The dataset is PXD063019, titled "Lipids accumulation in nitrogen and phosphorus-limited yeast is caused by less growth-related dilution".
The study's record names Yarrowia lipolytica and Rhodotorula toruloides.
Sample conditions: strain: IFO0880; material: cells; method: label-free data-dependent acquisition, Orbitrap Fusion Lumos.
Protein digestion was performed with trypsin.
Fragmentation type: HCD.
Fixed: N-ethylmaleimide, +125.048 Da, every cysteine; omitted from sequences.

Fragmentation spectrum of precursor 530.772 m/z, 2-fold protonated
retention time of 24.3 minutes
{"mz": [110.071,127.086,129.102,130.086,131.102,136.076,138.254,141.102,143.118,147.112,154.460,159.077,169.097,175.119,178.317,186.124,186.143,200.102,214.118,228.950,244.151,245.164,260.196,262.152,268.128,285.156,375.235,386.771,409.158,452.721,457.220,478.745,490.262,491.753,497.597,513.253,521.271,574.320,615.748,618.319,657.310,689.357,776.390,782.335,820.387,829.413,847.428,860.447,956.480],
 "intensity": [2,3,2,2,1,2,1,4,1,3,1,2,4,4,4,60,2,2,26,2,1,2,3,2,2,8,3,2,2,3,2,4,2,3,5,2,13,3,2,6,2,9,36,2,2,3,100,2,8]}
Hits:
- NVASAQDLSR - 0.99
Theoretical neutral mass: 1059.5309 Da; Share of listed intensity explained: 74%; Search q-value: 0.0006; Measured neutral mass: 1059.529 Da; Stretches of unproven order: N1-V2
Peak assignments:
ion	m/z
int. AS	159.077
y1	175.119
a2	186.124
int. AQ	200.102
b2	214.118
y2	262.152
b3-NH3	268.128
b3	285.156
y3	375.235
y4	490.262
y5	618.319
y6	689.357
y7	776.390
y8-H2O	829.413
y8	847.428